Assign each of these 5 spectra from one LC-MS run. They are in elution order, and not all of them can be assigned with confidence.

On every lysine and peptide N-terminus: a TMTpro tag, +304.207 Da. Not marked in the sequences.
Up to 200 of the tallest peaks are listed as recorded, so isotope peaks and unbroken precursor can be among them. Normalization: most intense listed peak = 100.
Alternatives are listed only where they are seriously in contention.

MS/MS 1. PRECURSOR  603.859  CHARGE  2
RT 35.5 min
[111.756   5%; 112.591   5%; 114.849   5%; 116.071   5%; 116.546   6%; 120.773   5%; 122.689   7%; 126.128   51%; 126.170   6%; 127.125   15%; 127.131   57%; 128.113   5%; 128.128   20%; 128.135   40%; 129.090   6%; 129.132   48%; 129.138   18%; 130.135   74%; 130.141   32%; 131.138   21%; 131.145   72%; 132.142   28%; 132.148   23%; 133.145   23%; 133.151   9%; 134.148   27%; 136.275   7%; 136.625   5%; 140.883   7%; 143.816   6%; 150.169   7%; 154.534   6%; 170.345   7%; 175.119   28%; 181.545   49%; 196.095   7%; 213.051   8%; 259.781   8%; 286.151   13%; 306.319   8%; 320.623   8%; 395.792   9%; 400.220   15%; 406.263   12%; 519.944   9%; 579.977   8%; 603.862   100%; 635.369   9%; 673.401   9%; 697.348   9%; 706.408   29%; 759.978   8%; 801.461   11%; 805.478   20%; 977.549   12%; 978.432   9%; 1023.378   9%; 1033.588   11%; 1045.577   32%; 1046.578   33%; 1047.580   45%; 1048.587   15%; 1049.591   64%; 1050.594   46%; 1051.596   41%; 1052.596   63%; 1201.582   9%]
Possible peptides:
1) TQTAVVQR | 90%
Formula: C45[13C]7H92N14[15N]2O16; Intensity explained: 56%; Protein match: Flotillin-2 (Flot2, Q60634); Measured neutral mass: 1205.703 Da; Order not shown by the fragments: V6-Q7
Labelled peaks: y1 (175.119) | y6 (673.401) | y7 (801.461) | b1 (406.263) | b3 (635.369) | b4 (706.408) | b5 (805.478) | y2-NH3 (286.151) | prec++ (603.862) | QTAV internal (400.220) | tag reporter (126.128) | tag reporter (127.125) | tag reporter (127.131) | tag reporter (128.128) | tag reporter (128.135) | tag reporter (129.132) | tag reporter (129.138) | tag reporter (130.135) | tag reporter (130.141) | tag reporter (131.138) | tag reporter (131.145) | tag reporter (132.142) | tag reporter (132.148) | tag reporter (133.145) | tag reporter (133.151) | tag reporter (134.148)

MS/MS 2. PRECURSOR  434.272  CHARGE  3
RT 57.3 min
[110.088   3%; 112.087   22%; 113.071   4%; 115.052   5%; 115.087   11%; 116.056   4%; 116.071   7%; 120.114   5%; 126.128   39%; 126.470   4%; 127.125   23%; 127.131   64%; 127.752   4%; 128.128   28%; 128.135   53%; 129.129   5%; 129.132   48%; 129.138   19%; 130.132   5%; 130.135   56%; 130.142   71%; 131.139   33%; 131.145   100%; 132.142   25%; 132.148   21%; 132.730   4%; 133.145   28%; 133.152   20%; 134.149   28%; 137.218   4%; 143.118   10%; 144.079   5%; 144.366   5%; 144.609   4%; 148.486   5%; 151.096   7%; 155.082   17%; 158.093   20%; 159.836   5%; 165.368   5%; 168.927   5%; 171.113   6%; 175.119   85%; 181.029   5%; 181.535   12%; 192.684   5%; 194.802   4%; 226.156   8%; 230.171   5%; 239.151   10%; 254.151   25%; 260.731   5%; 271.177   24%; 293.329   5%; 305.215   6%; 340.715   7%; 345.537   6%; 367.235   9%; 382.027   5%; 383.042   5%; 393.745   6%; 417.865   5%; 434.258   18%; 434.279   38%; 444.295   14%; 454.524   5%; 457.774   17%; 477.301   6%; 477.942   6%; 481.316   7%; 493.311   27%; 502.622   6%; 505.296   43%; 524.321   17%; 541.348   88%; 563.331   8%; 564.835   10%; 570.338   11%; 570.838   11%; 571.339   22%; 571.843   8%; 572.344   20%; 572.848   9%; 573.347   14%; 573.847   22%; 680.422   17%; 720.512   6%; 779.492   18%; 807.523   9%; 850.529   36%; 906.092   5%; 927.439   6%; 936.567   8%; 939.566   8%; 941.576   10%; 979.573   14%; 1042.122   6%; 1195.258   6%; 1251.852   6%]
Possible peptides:
1) EAVRPGVLR | 85%
Formula: C51[13C]7H102N16[15N]2O15; Intensity explained: 69%; Protein match: 2-aminoethanethiol dioxygenase (Ado, Q6PDY2); Measured neutral mass: 1299.794 Da; Order not shown by the fragments: E1-A2, V3-R4, V7-L8
Labelled peaks: y1 (175.119) | y4 (444.295) | y5 (541.348) | y5++ (271.177) | b2 (505.296) | b6++ (457.774) | y1-NH3 (158.093) | y5-NH3 (524.321) | y6-NH3 (680.422) | y6-NH3++ (340.715) | y7-NH3 (779.492) | y8-NH3 (850.529) | a2 (477.301) | AV-CO internal (143.118) | PG internal (155.082) | AV internal (171.113) | PGV internal (254.151) | PGVL internal (367.235) | immonium R-NH3 (112.087) | whole tag (305.215) | tag reporter (126.128) | tag reporter (127.125) | tag reporter (127.131) | tag reporter (128.128) | tag reporter (128.135) | tag reporter (129.129) | tag reporter (129.132) | tag reporter (129.138) | tag reporter (130.132) | tag reporter (130.135) | tag reporter (130.142) | tag reporter (131.139) | tag reporter (131.145) | tag reporter (132.142) | tag reporter (132.148) | tag reporter (133.145) | tag reporter (133.152) | tag reporter (134.149)

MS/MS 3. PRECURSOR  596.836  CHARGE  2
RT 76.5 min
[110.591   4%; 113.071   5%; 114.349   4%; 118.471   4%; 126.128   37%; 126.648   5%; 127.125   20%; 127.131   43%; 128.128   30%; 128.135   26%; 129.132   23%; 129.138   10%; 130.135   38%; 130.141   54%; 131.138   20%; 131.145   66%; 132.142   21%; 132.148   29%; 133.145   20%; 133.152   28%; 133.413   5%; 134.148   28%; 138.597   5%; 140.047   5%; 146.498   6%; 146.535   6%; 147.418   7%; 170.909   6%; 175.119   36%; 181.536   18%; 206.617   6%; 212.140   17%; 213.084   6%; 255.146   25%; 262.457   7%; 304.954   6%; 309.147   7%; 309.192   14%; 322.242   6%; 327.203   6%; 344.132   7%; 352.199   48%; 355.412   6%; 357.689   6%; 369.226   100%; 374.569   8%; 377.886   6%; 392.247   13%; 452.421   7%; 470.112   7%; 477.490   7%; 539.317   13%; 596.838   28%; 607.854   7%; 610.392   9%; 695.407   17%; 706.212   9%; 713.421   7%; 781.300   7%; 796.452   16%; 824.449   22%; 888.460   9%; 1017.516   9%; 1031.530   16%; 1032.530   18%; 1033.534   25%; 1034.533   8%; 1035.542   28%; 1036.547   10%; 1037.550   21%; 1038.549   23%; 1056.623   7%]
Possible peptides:
1) SFVGEPPR | 55%
Measured neutral mass: 1191.657 Da
Labelled peaks: y1 (175.119) | y3 (369.226) | b1 (392.247) | b2 (539.317) | b4 (695.407) | b5 (824.449) | y2-NH3 (255.146) | y3-NH3 (352.199) | a3 (610.392) | a5 (796.452) | prec++ (596.838) | tag reporter (126.128) | tag reporter (127.125) | tag reporter (127.131) | tag reporter (128.128) | tag reporter (128.135) | tag reporter (129.132) | tag reporter (129.138) | tag reporter (130.135) | tag reporter (130.141) | tag reporter (131.138) | tag reporter (131.145) | tag reporter (132.142) | tag reporter (132.148) | tag reporter (133.145) | tag reporter (133.152) | tag reporter (134.148)

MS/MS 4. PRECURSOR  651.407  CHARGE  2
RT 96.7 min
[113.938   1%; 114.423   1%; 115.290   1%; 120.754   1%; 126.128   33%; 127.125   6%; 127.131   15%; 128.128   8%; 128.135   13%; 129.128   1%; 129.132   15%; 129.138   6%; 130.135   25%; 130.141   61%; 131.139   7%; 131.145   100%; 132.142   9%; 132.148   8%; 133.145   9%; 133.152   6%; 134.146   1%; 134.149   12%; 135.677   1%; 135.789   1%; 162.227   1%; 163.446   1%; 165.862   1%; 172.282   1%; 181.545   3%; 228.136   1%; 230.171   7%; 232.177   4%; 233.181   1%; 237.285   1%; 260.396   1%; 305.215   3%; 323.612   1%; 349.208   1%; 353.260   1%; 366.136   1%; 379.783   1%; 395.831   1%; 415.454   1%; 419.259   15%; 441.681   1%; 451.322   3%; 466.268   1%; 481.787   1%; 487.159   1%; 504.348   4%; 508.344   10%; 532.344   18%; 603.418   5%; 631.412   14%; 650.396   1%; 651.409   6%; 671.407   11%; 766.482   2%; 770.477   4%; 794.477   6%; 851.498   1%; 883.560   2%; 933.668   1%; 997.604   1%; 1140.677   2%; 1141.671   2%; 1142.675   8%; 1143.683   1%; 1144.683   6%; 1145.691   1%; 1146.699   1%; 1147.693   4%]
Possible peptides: no confident match
Measured neutral mass: 1300.799 Da

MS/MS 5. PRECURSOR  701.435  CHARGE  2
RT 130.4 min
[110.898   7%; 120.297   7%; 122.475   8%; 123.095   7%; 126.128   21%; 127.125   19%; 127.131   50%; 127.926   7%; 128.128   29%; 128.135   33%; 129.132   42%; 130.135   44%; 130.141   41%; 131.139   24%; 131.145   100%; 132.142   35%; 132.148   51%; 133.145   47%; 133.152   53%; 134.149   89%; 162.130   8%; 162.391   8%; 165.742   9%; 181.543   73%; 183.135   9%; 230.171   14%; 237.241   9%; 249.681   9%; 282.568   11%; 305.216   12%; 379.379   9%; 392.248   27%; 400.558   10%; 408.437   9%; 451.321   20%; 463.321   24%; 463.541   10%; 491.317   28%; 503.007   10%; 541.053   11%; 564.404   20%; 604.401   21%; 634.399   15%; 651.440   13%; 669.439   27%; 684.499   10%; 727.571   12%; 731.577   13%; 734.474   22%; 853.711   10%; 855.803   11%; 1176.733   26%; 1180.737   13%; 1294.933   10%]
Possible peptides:
1) SVLM(+15.99)SLK | 99%
Formula: C50[13C]14H114N10[15N]4O17S; Intensity explained: 71%; Protein match: Clathrin light chain B (Cltb, Q6IRU5); Measured neutral mass: 1400.855 Da; Order not shown by the fragments: none
Labelled peaks: y1 (451.321) | y2 (564.404) | y3 (651.440) | b1 (392.248) | b2 (491.317) | b3 (604.401) | y4-CH4SO (734.474) | a2 (463.321) | prec-CH4SO++ (669.439) | whole tag (305.216) | tag reporter (126.128) | tag reporter (127.125) | tag reporter (127.131) | tag reporter (128.128) | tag reporter (128.135) | tag reporter (129.132) | tag reporter (130.135) | tag reporter (130.141) | tag reporter (131.139) | tag reporter (131.145) | tag reporter (132.142) | tag reporter (132.148) | tag reporter (133.145) | tag reporter (133.152) | tag reporter (134.149)

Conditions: Sample origin: Mus musculus. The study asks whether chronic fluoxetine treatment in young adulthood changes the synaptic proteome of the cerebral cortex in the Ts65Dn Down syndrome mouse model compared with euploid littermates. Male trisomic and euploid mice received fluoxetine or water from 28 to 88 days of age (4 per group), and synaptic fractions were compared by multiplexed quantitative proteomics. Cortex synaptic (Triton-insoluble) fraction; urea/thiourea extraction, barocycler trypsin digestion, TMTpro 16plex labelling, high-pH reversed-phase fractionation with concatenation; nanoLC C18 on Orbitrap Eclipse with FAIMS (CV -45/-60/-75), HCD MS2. Experimental condition: strain: Ts65Dn x B6C3F1 offspring; material: cerebral cortex synaptic fraction; extract: Triton-insoluble synaptic fraction. The proteins underwent trypsin digestion.